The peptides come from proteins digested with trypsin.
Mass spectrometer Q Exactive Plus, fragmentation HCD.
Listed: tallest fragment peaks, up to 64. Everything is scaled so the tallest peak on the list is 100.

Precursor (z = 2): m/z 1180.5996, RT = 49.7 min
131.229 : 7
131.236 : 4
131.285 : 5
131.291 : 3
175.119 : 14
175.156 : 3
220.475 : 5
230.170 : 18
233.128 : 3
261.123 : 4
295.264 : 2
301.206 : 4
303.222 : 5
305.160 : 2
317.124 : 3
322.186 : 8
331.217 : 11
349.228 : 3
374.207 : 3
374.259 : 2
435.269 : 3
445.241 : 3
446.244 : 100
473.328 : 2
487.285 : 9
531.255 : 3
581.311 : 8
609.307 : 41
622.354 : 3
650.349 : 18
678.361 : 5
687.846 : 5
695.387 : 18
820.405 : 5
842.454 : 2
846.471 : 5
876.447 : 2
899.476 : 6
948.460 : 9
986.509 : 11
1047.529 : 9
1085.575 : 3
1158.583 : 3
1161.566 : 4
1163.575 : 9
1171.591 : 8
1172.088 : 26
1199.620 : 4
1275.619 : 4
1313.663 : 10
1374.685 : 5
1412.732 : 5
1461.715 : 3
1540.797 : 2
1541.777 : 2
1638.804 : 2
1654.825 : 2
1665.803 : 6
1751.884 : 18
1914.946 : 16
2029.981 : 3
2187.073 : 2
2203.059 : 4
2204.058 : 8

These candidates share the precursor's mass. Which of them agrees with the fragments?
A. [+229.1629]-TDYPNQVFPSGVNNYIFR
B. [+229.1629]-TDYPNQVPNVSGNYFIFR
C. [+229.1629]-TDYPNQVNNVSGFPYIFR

[+229.1629]-TDYPNQVNNVSGFPYIFR, listed as C. The counts of b and y ions that match are 17 for A, 17 for B and 28 for C.

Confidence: confident, 99%
Fragment annotation: {"y1": 175.119, "y2": 322.186, "y3": 435.269, "y5": 695.387, "y6": 842.454, "y7": 899.476, "y8": 986.509, "y9": 1085.575, "y10": 1199.620, "y11": 1313.663, "y12": 1412.732, "y13": 1540.797, "y14": 1654.825, "y15": 1751.884, "y15²⁺": 876.447, "y16": 1914.946, "y17": 2029.981, "b1": 331.217, "b2": 446.244, "b3": 609.307, "b5": 820.405, "b6": 948.460, "b7": 1047.529, "b8": 1161.566, "b9": 1275.619, "b10": 1374.685, "b11": 1461.715, "b13": 1665.803, "y2-NH3": 305.160, "y5-NH3": 678.361, "a1": 303.222, "a3": 581.311, "precursor-H2O²⁺": 1171.591, "precursor-NH3²⁺": 1172.088, "int YP-CO": 233.128, "int YP": 261.123, "int PYI": 374.207, "whole tag": 230.170}